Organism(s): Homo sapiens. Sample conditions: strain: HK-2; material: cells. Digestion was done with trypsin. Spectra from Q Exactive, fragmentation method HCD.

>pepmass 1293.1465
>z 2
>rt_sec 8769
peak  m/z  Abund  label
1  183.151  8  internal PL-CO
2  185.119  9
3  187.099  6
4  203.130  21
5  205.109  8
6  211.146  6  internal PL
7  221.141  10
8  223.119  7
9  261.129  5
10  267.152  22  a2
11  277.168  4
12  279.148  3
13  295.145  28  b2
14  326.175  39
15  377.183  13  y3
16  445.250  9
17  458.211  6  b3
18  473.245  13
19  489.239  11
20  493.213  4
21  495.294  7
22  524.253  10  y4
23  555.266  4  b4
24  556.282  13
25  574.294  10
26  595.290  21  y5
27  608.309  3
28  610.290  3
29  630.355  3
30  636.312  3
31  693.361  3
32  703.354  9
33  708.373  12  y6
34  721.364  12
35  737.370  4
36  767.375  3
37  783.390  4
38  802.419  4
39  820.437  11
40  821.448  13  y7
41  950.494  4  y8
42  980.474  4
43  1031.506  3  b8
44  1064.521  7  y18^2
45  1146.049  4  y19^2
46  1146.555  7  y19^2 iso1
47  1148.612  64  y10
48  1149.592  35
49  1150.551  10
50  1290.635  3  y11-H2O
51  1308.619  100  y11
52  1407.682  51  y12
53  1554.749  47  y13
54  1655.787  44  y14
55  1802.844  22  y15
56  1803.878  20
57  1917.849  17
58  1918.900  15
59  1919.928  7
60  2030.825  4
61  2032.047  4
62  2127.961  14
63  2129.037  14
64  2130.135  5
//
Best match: FFYPLDFTFVC[+57.0215]PTEIIAFSDR
Confidence: 99%
PTMs: carbamidomethylation on C11; Precursor mass error: +16.9 ppm; Intensity explained: 56%; Bonds covered: 15 of 20; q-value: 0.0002; Protein match: Peroxiredoxin-1 (PRDX1, Q06830); Residues whose order the peaks leave open: L5-D6, P12-T13, S19-R21